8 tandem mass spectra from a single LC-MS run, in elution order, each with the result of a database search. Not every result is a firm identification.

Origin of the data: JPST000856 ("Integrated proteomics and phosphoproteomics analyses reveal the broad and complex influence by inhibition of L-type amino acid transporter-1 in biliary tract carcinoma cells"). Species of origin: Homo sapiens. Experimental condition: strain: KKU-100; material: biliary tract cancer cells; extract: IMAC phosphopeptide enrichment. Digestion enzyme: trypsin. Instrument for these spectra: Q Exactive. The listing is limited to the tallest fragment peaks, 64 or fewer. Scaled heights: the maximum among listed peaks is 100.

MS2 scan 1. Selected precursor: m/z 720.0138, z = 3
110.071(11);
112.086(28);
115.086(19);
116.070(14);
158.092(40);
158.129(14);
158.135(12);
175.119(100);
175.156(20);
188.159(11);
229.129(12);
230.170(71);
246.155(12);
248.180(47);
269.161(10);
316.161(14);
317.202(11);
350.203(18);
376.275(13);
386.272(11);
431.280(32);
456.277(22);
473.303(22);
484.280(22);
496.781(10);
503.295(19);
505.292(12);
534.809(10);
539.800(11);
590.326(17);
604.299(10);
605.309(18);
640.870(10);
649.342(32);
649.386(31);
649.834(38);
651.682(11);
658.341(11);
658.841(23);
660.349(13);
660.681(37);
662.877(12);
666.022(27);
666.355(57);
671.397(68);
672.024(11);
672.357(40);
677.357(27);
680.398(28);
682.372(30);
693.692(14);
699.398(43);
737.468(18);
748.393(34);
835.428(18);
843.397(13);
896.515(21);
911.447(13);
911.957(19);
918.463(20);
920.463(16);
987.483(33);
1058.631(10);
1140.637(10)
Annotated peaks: 112.086 = Imm-R-17; 158.092 = y1-17; 175.119 = y1; 229.129 = y2-17; 230.170 = tag ion; 246.155 = y2; 316.161 = y3-17; 317.202 = b1; 350.203 = b4^2; 456.277 = b2-17; 473.303 = b2; 496.781 = b7-17^2; 503.295 = y5; 505.292 = b7^2; 539.800 = b8-98^2; 590.326 = y6; 604.299 = y12-98^2; 677.357 = y7; 682.372 = b4-17; 699.398 = b4; 748.393 = y8; 835.428 = y9; 918.463 = y10-64
Suggested sequence: (tmt)-SRPEPGRS(ph)M(ox)SASSGLSAR (confidence 98%)
Mods: a TMT 6/10/11-plex tag on the N-terminus, phosphorylation on S8 and oxidation on M9
Elemental formula: C80[13C]4H146N28[15N]O33PS
Calculated mass: 2157.0201 Da
Intensity explained: 41%
Protein's organism: Homo sapiens

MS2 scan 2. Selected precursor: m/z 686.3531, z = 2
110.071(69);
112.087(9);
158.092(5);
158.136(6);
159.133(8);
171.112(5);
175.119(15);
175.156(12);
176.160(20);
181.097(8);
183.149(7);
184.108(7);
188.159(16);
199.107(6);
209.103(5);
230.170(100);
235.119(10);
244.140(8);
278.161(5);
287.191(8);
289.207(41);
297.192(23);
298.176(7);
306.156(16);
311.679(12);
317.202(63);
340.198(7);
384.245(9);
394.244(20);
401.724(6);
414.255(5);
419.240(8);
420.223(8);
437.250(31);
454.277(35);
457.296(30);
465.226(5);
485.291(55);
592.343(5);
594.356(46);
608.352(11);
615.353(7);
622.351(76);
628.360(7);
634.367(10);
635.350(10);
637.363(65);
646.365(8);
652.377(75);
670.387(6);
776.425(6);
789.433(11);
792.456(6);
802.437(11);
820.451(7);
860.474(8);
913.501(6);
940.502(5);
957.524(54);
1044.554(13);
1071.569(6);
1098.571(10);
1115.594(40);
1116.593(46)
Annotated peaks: 110.071 = Imm-H; 112.087 = Imm-R-17; 158.092 = y1-17; 171.112 = int PT-28; 175.119 = y1; 181.097 = int PT-18; 199.107 = int PT; 209.103 = int AH; 230.170 = tag ion; 235.119 = int HP; 244.140 = y2-98; 289.207 = a1; 306.156 = int PAH; 317.202 = b1; 401.724 = b6-18^2; 414.255 = b2; 454.277 = y4-98; 457.296 = a3; 485.291 = b3; 594.356 = a4; 622.351 = b4; 637.363 = precursor-98^2; 652.377 = y6-98; 789.433 = y7-98; 792.456 = a6; 802.437 = b6-18; 820.451 = b6; 860.474 = y8-98; 957.524 = y9-98
Suggested sequence: (tmt)-SPAHPTPLS(ph)R (confidence 98%)
Mods: a TMT 6/10/11-plex tag on the N-terminus and phosphorylation on S9
Elemental formula: C54[13C]4H96N16[15N]O19P
Calculated mass: 1370.6911 Da
Intensity explained: 67%
Protein's organism: Homo sapiens

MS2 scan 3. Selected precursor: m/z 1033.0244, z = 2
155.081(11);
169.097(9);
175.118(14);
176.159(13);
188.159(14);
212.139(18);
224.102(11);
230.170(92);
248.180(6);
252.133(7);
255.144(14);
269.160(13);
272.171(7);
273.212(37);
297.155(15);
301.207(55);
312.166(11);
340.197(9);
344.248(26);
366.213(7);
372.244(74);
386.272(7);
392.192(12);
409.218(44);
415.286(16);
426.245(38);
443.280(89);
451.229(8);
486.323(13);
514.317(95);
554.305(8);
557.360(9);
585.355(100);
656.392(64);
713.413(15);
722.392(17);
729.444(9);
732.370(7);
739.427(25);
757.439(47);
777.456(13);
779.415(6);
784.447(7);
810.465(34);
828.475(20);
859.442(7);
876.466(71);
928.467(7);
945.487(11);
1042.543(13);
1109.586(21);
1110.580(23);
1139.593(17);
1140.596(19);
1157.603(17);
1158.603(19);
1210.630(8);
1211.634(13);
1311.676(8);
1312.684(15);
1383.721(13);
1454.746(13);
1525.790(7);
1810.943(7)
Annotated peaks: 155.081 = int PG; 169.097 = int AP; 175.118 = y1; 230.170 = tag ion; 252.133 = int PGP; 255.144 = y2-17; 272.171 = y2; 273.212 = a1; 297.155 = int PAQ; 301.207 = b1; 312.166 = y3-17; 344.248 = a2; 372.244 = b2; 409.218 = y4-17; 415.286 = a3; 426.245 = y4; 443.280 = b3; 451.229 = int PGPAQ; 486.323 = a4; 514.317 = b4; 554.305 = y5; 557.360 = a5; 585.355 = b5; 656.392 = b6; 722.392 = y7; 729.444 = a7; 739.427 = b7-18; 757.439 = b7; 779.415 = y8; 810.465 = b8-18; 828.475 = b8; 859.442 = y9-17; 876.466 = y9; 945.487 = y10-98; 1042.543 = y11-98; 1139.593 = y12-98; 1140.596 = y12-98 M+1; 1210.630 = y13-98; 1311.676 = y14-98
Suggested sequence: (tmt)-AAAAAATAPPS(ph)PGPAQPGPR (confidence 99%)
Mods: a TMT 6/10/11-plex tag on the N-terminus and phosphorylation on S11
Elemental formula: C84[13C]4H143N25[15N]O29P
Calculated mass: 2064.0356 Da
Intensity explained: 79%
Protein's organism: Homo sapiens

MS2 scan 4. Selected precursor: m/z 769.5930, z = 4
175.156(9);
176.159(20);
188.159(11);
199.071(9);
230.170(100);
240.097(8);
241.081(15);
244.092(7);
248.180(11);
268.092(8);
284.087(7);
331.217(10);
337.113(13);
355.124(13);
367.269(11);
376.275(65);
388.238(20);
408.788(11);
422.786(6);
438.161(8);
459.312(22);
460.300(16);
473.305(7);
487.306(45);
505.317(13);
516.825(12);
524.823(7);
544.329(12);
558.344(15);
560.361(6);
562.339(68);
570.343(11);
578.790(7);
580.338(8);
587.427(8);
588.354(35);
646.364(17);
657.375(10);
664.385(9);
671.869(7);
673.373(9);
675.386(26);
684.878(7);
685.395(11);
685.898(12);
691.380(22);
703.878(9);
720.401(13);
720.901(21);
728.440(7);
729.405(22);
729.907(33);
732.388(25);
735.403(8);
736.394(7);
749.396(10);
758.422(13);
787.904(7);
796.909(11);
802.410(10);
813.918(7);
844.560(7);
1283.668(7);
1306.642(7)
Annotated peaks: 230.170 = tag ion; 331.217 = b1; 367.269 = y2^2; 376.275 = y1; 388.238 = b2; 422.786 = y3-18^2; 459.312 = a3; 460.300 = y4^2; 487.306 = b3; 524.823 = y5^2; 544.329 = int GEK(tmt); 560.361 = a4; 570.343 = b4-18; 580.338 = y6-17^2; 588.354 = b4; 646.364 = y7^2; 657.375 = b5-18; 673.373 = int EGEK(tmt); 675.386 = b5; 703.878 = y8^2; 732.388 = y9^2; 758.422 = b6-18; 787.904 = y10-18^2; 796.909 = y10^2; 844.560 = y3-18
Suggested sequence: (tmt)-TGVTSTS(ph)DS(ph)EEEGDDQEGEK(tmt)K(tmt) (confidence 35%); alternatively (tmt)-TGVTST(ph)SDS(ph)EEEGDDQEGEK(tmt)K(tmt) (confidence 30%); alternatively (tmt)-TGVTST(ph)S(ph)DSEEEGDDQEGEK(tmt)K(tmt) (confidence 25%)
The peaks do not settle the modification site.
Protein's organism: Homo sapiens

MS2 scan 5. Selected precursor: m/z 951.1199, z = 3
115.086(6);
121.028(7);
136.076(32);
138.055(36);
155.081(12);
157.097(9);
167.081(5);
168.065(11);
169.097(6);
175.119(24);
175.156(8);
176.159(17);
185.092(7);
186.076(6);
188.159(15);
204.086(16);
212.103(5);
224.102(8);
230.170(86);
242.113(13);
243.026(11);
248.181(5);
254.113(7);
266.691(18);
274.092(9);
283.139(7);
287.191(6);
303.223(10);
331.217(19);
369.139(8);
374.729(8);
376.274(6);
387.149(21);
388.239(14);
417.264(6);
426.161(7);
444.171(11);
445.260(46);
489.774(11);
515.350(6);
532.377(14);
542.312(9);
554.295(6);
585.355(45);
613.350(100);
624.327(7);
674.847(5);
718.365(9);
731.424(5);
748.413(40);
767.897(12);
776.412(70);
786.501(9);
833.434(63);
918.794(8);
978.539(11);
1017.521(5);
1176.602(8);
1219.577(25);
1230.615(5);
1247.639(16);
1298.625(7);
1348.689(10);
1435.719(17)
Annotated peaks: 136.076 = Imm-Y; 155.081 = int GP; 157.097 = int PS-28; 167.081 = int PS-18; 169.097 = int PA; 175.119 = y1; 185.092 = int PS; 212.103 = int GGP; 224.102 = int GPS-18; 230.170 = tag ion; 242.113 = int GPS; 266.691 = y2^2; 283.139 = int GGPA; 303.223 = a1; 331.217 = b1; 374.729 = y4^2; 387.149 = int PSSD; 388.239 = b2; 417.264 = a3; 445.260 = b3; 489.774 = y6^2; 515.350 = y2-17; 532.377 = y2; 542.312 = b4; 554.295 = y7^2; 585.355 = a5; 613.350 = b5; 624.327 = y9-98^2; 674.847 = y10-98^2; 718.365 = y11-98^2; 731.424 = y4-17; 748.413 = a6; 767.897 = y12-98^2; 776.412 = b6; 833.434 = b7; 978.539 = y6; 1017.521 = b9; 1176.602 = y8-98; 1219.577 = b11; 1247.639 = y9-98; 1348.689 = y10-98; 1435.719 = y11-98
Suggested sequence: (tmt)-TGGPAYGPSSDVSTAS(ph)ETESEK(tmt)R (confidence 98%)
Mods: a TMT 6/10/11-plex tag on the N-terminus, phosphorylation on S16 and a TMT 6/10/11-plex tag on K22
Elemental formula: C110[13C]8H190N29[15N]2O48P
Calculated mass: 2850.3326 Da
Intensity explained: 79%
Protein's organism: Homo sapiens

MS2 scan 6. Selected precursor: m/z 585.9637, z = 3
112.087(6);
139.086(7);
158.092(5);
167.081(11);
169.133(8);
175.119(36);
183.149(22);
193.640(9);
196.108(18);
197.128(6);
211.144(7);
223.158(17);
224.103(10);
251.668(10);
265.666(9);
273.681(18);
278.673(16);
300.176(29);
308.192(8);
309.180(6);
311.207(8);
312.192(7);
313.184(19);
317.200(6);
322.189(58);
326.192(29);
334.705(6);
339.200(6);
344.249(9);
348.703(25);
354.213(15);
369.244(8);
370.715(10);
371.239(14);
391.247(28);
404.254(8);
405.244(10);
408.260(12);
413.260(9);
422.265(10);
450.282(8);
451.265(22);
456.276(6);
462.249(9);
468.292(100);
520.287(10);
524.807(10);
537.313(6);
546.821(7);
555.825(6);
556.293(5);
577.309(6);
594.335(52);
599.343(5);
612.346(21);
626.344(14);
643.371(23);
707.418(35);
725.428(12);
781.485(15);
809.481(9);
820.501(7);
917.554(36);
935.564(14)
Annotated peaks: 112.087 = Imm-R-17; 158.092 = y1-17; 169.133 = int PV-28; 175.119 = y1; 183.149 = int PI-28; 193.640 = b1^2; 197.128 = int PV; 211.144 = int PI; 278.673 = b3-18^2; 322.189 = b4-98^2; 354.213 = y3-17; 370.715 = b5-98^2; 371.239 = y3; 450.282 = y4-18; 451.265 = y4-17; 456.276 = b2-17; 468.292 = y4; 537.313 = y5-98; 594.335 = y6-98; 643.371 = b4-98; 707.418 = y7-98; 820.501 = y8-98; 917.554 = y9-98
Suggested sequence: (tmt)-RSTS(ph)PIIGS(ph)PPVR (confidence 55%); alternatively (tmt)-RST(ph)SPIIGS(ph)PPVR (confidence 40%)
The peaks do not settle the modification site.
Protein's organism: Homo sapiens

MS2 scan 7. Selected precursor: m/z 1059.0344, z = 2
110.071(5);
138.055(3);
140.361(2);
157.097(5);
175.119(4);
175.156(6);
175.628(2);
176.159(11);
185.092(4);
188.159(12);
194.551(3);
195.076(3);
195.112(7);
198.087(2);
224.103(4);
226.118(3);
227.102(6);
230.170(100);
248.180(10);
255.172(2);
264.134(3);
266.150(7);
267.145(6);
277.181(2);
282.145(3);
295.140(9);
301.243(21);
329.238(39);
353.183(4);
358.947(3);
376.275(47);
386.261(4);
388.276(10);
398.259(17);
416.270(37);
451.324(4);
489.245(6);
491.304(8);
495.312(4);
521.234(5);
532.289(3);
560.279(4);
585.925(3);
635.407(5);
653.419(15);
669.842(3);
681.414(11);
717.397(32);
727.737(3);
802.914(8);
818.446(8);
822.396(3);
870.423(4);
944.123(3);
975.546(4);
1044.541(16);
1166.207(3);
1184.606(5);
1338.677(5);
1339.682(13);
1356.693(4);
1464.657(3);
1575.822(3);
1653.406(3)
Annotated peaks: 157.097 = int SP-28; 185.092 = int SP; 195.112 = int PP; 226.118 = int APG; 227.102 = int PE; 230.170 = tag ion; 264.134 = int SPP-18; 266.150 = int PPA; 282.145 = int SPP; 301.243 = a1; 329.238 = b1; 353.183 = int SPPA; 376.275 = y1; 388.276 = a2; 398.259 = b2-18; 416.270 = b2; 491.304 = y2; 495.312 = b3-18; 653.419 = a5; 669.842 = y11-98^2; 681.414 = b5; 717.397 = y4; 818.446 = y5; 975.546 = b9-98; 1044.541 = y7; 1184.606 = y9-98; 1338.677 = y11-98
Suggested sequence: (tmt)-VSPPAPGS(ph)APETPEDK(tmt) (confidence 99%)
Mods: a TMT 6/10/11-plex tag on the N-terminus, phosphorylation on S8 and a TMT 6/10/11-plex tag on K16
Elemental formula: C84[13C]8H148N19[15N]2O33P
Calculated mass: 2116.0495 Da
Intensity explained: 71%
Protein's organism: Homo sapiens

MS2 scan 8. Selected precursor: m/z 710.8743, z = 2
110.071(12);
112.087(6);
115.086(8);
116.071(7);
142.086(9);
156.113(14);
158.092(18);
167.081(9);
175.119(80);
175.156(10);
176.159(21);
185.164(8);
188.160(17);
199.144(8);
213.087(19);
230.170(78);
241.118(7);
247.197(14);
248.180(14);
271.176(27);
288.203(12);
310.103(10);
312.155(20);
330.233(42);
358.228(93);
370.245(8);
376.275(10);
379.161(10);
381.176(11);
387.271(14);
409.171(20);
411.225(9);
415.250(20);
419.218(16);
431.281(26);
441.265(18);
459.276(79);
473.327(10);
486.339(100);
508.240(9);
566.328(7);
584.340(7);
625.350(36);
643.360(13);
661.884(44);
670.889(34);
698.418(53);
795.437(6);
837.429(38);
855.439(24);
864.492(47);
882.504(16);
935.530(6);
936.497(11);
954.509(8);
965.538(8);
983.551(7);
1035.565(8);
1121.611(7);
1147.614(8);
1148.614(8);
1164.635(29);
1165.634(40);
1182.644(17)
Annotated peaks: 112.087 = Imm-R-17; 158.092 = y1-17; 175.119 = y1; 199.144 = int VV; 213.087 = int PD; 230.170 = tag ion; 271.176 = y2-17; 288.203 = y2; 312.155 = int PDV; 330.233 = a1; 358.228 = b1; 370.245 = y3-17; 387.271 = y3; 411.225 = int PDVV; 431.281 = a2; 441.265 = b2-18; 459.276 = b2; 486.339 = y4; 584.340 = y5-17; 625.350 = b4-98; 661.884 = precursor-98^2; 698.418 = y6; 837.429 = b6-98; 864.492 = y8-98; 936.497 = b7-98; 965.538 = y9-98; 1035.565 = b8-98
Suggested sequence: (tmt)-QTPS(ph)PDVVLR (confidence 95%)
Mods: a TMT 6/10/11-plex tag on the N-terminus and phosphorylation on S4
Elemental formula: C56[13C]4H103N15[15N]O21P
Calculated mass: 1419.7326 Da
Intensity explained: 65%
Protein's organism: Homo sapiens